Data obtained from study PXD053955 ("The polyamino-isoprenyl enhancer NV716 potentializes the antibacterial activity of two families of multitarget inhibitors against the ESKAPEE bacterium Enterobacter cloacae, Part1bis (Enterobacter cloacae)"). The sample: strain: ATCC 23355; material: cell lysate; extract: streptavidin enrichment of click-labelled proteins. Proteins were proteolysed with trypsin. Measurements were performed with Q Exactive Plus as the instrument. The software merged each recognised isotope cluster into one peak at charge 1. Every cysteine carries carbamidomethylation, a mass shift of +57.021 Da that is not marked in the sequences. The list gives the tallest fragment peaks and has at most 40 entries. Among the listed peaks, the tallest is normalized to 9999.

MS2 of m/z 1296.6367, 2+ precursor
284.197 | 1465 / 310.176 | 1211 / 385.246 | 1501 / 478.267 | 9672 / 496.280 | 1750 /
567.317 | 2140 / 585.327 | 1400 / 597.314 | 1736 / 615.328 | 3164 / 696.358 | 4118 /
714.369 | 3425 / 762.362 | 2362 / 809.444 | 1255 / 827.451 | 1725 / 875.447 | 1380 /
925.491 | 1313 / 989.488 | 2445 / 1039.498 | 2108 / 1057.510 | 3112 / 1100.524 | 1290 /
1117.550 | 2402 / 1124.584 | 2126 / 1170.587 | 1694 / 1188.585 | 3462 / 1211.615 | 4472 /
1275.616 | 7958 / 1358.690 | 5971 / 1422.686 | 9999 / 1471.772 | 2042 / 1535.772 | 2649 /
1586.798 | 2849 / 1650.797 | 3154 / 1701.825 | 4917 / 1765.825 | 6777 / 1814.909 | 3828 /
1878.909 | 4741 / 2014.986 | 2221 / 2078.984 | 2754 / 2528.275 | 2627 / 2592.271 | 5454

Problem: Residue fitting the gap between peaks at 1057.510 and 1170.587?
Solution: That is a gap of 113.077, so it matches leucine or isoleucine (L/I) (residue mass 113.084).

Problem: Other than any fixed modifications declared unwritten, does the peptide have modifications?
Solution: Modified: yes (oxidation on M18).

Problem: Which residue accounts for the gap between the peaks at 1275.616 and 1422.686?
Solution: The distance between the peaks is 147.070, which fits the residue mass of phenylalanine (F), 147.068.

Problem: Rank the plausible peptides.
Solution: {"GLLTEAELDDIFSAQNLM[Oxidation]HPAYK": "high, 99%"}

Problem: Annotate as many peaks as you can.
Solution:
310.176 y2
478.267 y4
615.328 y5
762.362 y6
875.447 y7
989.488 y8
1117.550 y9
1188.585 y10
1275.616 y11
1422.686 y12
1535.772 y13
1650.797 y14
1765.825 y15
1878.909 y16
2078.984 y18
284.197 b3
385.246 b4
585.327 b6
714.369 b7
827.451 b8
1057.510 b10
1170.587 b11
925.491 y8-CH4SO
1100.524 y9-NH3
1124.584 y10-CH4SO
1211.615 y11-CH4SO
1358.690 y12-CH4SO
1471.772 y13-CH4SO
1586.798 y14-CH4SO
1701.825 y15-CH4SO
1814.909 y16-CH4SO
2014.986 y18-CH4SO
496.280 b5-H2O
567.317 b6-H2O
696.358 b7-H2O
809.444 b8-H2O
1039.498 b10-H2O
2592.271 precursor

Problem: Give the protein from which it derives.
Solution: Aspartate ammonia-lyase (TUM16652_04680, A0ABD0BP20), residues 446 to 468; number of other genes with the same peptide: 2.

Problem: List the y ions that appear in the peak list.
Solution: y2, y4, y5, y6, y7, y8, y9, y10, y11, y12, y13, y14, y15, y16 and y18.